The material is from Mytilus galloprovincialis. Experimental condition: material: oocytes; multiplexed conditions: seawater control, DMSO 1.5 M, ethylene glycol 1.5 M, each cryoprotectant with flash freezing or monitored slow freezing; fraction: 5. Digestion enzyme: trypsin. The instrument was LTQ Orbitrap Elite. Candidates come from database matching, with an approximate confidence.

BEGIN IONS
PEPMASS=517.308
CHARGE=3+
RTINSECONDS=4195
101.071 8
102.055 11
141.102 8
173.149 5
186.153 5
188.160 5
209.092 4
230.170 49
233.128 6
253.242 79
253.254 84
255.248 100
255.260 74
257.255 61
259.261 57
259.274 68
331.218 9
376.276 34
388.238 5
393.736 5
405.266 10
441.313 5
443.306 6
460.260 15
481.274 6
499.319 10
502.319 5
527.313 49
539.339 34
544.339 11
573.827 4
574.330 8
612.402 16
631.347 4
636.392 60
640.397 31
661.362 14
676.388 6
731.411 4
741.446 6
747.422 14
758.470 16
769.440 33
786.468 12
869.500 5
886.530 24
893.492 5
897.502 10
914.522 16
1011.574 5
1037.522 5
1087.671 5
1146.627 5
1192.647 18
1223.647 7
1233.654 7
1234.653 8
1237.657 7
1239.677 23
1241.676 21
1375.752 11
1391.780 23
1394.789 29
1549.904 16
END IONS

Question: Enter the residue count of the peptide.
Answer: The peptide has 9 residues.

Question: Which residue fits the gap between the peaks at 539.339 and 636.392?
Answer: Gap of 97.053 observed, consistent with residue mass 97.053 for proline (P).

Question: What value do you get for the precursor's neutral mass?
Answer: By the relation M = (m/z − 1.00728) × 3, M is 1548.902 Da.

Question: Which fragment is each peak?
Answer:
- 101.07: imm Q
- 102.06: imm E
- 230.17: whole tag
- 331.22: b1
- 376.28: y1
- 388.24: b2
- 393.74: b5++
- 527.31: b3-NH3
- 539.34: y2
- 544.34: b3
- 636.39: y3
- 640.40: b4-NH3
- 747.42: y4-NH3
- 758.47: a5
- 769.44: b5-NH3
- 786.47: b5
- 886.53: a6
- 893.49: y5
- 897.50: b6-NH3
- 914.52: b6
- 1011.57: b7
- 1549.90: precursor

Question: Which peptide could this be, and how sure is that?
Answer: [+229.1629]-TGRLEQPYK[+229.1629]
Reliability: 99%
Alternatives: n/a

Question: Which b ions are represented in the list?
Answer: b1, b2, b3, b5, b6 and b7.

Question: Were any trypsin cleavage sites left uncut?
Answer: Cleavage did not occur after R3; the total is 1.